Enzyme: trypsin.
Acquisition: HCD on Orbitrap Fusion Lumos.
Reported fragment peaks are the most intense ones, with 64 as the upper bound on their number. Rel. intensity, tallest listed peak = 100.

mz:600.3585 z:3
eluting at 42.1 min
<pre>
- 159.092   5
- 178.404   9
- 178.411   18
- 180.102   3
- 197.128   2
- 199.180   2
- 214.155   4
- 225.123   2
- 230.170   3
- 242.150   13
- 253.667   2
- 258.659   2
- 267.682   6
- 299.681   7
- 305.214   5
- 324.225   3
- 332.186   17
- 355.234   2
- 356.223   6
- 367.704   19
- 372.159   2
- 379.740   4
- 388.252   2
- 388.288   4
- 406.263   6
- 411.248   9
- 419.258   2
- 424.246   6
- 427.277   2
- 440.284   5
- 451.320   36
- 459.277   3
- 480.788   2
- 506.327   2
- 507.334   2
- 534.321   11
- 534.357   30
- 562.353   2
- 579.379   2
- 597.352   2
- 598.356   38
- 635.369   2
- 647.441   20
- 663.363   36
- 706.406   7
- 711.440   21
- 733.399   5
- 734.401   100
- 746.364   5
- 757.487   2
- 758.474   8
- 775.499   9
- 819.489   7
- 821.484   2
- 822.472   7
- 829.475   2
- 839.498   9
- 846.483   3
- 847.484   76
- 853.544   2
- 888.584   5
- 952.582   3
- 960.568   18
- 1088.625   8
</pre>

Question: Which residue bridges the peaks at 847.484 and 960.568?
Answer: The observed gap, 113.084, agrees with the residue mass of leucine or isoleucine (L/I), 113.084.

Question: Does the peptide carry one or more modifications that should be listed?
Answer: Yes. Modification list: a TMTpro tag on the N-terminus, oxidation on M9 and a TMTpro tag on K10.

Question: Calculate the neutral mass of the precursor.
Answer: 1798.054 Da, obtained as 3 × (m/z − 1.00728).

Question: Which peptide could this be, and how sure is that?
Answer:
#1 (tmtpro)-TQEAIIQIM(ox)K(tmtpro): 99%

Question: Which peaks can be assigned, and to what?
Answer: 451.320: y1; 598.356: y2; 299.681: y2++; 711.440: y3; 356.223: y3++; 839.498: y4; 952.582: y5; 406.263: b1; 534.321: b2; 663.363: b3; 734.401: b4; 847.484: b5; 960.568: b6; 1088.625: b7; 534.357: y2-CH4SO; 267.682: y2-CH4SO++; 647.441: y3-CH4SO; 324.225: y3-CH4SO++; 775.499: y4-CH4SO; 821.484: y4-H2O; 822.472: y4-NH3; 888.584: y5-CH4SO; 829.475: b5-H2O; 506.327: a2; 635.369: a3; 706.406: a4; 819.489: a5; 214.155: internal IQ-CO; 242.150: internal IQ; 355.234: internal IIQ; 305.214: cleaved tag

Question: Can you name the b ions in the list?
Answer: b1, b2, b3, b4, b5, b6 and b7.